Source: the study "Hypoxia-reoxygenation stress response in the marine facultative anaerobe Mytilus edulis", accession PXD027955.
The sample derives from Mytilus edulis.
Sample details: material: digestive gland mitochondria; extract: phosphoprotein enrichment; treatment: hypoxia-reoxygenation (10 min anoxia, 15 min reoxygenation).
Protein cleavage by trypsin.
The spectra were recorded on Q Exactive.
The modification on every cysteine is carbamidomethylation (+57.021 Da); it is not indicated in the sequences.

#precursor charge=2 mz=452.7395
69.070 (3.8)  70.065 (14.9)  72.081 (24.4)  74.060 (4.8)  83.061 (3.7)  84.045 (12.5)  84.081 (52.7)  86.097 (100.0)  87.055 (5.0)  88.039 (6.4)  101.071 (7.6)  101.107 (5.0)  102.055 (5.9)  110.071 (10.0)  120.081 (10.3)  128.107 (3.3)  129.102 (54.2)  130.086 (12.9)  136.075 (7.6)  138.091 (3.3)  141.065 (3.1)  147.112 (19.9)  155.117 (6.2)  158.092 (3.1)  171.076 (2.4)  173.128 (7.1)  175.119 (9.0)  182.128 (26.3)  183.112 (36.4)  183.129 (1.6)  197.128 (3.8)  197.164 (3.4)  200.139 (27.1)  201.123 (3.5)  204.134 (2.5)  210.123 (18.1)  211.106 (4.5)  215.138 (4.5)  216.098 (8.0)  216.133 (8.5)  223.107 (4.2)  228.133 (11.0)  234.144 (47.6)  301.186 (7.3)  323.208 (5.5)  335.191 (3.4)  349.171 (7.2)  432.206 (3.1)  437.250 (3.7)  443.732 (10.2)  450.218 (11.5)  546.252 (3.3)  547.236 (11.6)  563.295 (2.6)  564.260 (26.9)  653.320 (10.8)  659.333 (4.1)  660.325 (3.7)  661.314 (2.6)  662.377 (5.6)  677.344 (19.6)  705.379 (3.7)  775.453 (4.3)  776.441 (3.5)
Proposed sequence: QVINTDSK
Match confidence: 99%
Alternatives: none in contention
Modifications: none
Chemical formula: C37H65N11O15
Explained intensity: 72%
Bonds covered: 6 of 7
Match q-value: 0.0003
Order not shown by the fragments: Q1-V2
Fragment ions:
72.081 imm V
74.060 imm T
84.045 imm Q-NH3
84.081 imm K-NH3
86.097 imm L/I
87.055 imm N
88.039 imm D
101.071 a1
101.107 imm K
129.102 y1-H2O
130.086 y1-NH3
147.112 y1
200.139 a2
210.123 b2-H2O
211.106 b2-NH3
216.098 NT internal
216.133 y2-H2O
228.133 b2
234.144 y2
323.208 b3-H2O
349.171 y3
432.206 y4-H2O
437.250 b4-H2O
443.732 precursor-H2O²⁺
450.218 y4
546.252 y5-H2O
547.236 y5-NH3
564.260 y5
653.320 b6-H2O
659.333 y6-H2O
660.325 y6-NH3
677.344 y6